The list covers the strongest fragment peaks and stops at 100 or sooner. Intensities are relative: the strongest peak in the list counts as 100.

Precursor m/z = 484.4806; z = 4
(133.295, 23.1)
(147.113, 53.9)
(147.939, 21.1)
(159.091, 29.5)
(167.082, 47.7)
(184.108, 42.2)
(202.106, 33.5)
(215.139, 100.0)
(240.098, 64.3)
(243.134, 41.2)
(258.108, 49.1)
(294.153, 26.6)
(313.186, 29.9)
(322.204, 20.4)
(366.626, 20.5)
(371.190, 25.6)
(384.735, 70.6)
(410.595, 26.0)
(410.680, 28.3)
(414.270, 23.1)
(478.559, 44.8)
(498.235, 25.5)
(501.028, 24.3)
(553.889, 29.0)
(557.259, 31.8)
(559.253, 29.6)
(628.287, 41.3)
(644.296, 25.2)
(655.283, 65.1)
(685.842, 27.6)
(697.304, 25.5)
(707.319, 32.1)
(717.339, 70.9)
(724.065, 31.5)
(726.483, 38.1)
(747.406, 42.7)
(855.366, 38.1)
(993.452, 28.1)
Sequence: LEQMPSKEDAVEHFM(+15.99)K
Confidence: fairly confident
Modified residues: oxidation on M15
Molecular formula: C83H131N21O28S2
Error: +1.0 ppm
Backbone bonds with an ion: 6 of 15
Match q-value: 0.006
Peak annotations: 147.113 y1, 215.139 a2, 243.134 b2, 294.153 y2, 313.186 int PSK, 371.190 b3, 478.559 y12+++, 557.259 int PSKED, 707.319 y5, 717.339 y12++

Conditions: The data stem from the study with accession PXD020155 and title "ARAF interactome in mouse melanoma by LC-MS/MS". The analysed material came from Mus musculus. The sample: strain: NRAS-mutated mouse melanoma cells; material: cultured melanoma cells; medium: HAM F-12 with 10% fetal bovine serum; extract: anti-ARAF immunoprecipitation, on-bead tryptic digest. Protein digestion was performed with trypsin. Instrument: Q Exactive HF-X; fragmentation: HCD.